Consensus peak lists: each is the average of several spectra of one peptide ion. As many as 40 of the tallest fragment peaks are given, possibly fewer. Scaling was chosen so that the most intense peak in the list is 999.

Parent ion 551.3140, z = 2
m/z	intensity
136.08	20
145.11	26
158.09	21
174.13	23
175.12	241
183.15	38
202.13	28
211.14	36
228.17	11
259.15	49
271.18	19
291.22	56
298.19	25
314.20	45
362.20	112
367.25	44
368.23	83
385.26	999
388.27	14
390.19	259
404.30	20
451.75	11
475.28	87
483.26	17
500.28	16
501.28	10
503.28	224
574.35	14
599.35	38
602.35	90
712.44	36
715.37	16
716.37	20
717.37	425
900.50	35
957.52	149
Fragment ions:
- y1, 175.12
- y3, 385.26
- y4, 500.28
- y5, 599.35
- y6, 712.44
- y8, 900.50
- b1, 202.13
- b2, 259.15
- b3, 390.19
- b4, 503.28
- b5, 602.35
- b6, 717.37
- y1-NH3, 158.09
- y2-NH3, 271.18
- y3-H2O, 367.25
- y3-NH3, 368.23
- y4-NH3, 483.26
- a1, 174.13
- a3, 362.20
- a4, 475.28
- a5, 574.35
- int. PL-CO, 183.15
- int. PL, 211.14
- tag ion, 145.11
Suggested sequence: (itraq4)-GGMIVDPLR 0.99
Modifications: an iTRAQ 4-plex tag on the N-terminus | Theoretical neutral mass: 1100.6134 Da | Share of listed intensity explained: 88% | Bonds covered: 7 of 8

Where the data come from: Sample source (organism): Plasmodium falciparum. Which fragmentation method? HCD.